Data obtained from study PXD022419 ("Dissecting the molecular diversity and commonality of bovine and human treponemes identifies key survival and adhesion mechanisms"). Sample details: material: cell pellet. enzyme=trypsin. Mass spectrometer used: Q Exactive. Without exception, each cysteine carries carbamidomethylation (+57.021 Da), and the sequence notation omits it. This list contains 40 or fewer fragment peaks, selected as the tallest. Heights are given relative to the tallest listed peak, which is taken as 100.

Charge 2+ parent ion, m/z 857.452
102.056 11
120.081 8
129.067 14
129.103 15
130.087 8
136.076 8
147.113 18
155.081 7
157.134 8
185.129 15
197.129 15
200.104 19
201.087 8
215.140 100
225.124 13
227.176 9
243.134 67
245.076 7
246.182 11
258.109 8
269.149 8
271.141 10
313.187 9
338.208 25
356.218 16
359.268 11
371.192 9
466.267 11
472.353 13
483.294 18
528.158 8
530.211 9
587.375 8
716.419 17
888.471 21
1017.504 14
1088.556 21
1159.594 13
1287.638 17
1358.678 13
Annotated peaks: [(147.113, "y1"), (246.182, "y2"), (359.268, "y3"), (472.353, "y4"), (587.375, "y5"), (716.419, "y6"), (888.471, "y8"), (1017.504, "y9"), (1088.556, "y10"), (1159.594, "y11"), (1287.638, "y13"), (1358.678, "y14"), (243.134, "b2"), (356.218, "b3"), (129.103, "y1-H2O"), (130.087, "y1-NH3"), (225.124, "b2-H2O"), (338.208, "b3-H2O"), (466.267, "b5-H2O"), (102.056, "a1"), (215.140, "a2"), (129.067, "AG internal"), (157.134, "LA-CO internal"), (185.129, "LA internal"), (200.104, "AGA internal"), (201.087, "AE internal"), (227.176, "IL internal"), (245.076, "DE internal"), (258.109, "AEG internal"), (271.141, "AGAA internal"), (313.187, "LAGA internal")]
Candidate: EILAGAAAEGDEDLLVK (99%)
Calculated mass: 1712.8832 Da | Matched intensity: 86% | Bonds covered: 13 of 16 | Source protein: Elongation factor G (HMPREF9195_01723, A0AA87TE98) | Residues: 208-224 | Stretches of unproven order: E1-I2, G5-A6, G10-D11